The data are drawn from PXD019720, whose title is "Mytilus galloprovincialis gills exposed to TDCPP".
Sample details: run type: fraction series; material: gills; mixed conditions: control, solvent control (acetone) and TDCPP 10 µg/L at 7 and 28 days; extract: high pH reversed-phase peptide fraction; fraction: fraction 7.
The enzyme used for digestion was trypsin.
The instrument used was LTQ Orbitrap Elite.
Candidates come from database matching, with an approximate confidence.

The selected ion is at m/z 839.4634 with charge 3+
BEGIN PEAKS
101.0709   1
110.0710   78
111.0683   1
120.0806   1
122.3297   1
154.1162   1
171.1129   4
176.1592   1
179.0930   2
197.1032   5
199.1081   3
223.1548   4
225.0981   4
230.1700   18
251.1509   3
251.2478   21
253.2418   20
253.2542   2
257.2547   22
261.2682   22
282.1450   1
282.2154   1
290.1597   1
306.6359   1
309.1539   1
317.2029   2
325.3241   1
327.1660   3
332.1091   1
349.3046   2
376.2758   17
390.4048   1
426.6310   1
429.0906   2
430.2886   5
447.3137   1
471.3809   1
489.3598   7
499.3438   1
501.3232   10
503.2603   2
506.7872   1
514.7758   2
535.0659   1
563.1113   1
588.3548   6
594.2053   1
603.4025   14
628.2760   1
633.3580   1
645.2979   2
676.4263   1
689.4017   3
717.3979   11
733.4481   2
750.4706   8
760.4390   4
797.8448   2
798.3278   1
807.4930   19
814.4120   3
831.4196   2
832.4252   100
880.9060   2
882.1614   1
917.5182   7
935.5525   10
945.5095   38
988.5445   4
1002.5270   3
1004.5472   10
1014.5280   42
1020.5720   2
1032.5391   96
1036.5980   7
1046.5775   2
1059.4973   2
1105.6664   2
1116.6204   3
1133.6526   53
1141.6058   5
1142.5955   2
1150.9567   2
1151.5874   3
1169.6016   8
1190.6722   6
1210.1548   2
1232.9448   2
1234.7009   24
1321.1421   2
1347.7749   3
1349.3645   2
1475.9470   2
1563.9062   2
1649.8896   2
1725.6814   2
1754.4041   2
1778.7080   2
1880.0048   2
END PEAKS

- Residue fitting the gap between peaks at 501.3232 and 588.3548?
  The interval measures 87.0316 and matches serine (S), residue mass 87.0320.

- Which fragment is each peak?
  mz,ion
376.2758,y1 +K[TMT6plex]
489.3598,y2 +I
603.4025,y3 +N
750.4706,y4 +F
807.4930,y5 +G
935.5525,y6 +Q
1036.5980,y7 +T
1133.6526,y8 +P
1234.7009,y9 +T
1347.7749,y10 +I
317.2029,b1 +[TMT6plex]-S
430.2886,b2 +L
501.3232,b3 +A
588.3548,b4 +S
717.3979,b5 +E
832.4252,b6 +D
945.5095,b7 +I
1032.5391,b8 +S
1169.6016,b9 +H
733.4481,y4-NH3
1116.6204,y8-NH3
814.4120,b6-H2O
1151.5874,b9-H2O
689.4017,a5
917.5182,a7
1004.5472,a8
1141.6058,a9
171.1129,internal TP-CO
197.1032,internal SH-CO
199.1081,internal TP
223.1548,internal HI-CO
225.0981,internal SH
251.1509,internal HI
309.1539,internal PTQ-H2O
327.1660,internal PTQ
332.1091,internal SED
645.2979,internal PTQGFN
101.0709,imm Q
110.0710,imm H
120.0806,imm F
230.1700,intact tag

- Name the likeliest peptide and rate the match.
  #1 [TMT6plex]-SLASEDISHITPTQGFNIK[TMT6plex] 99%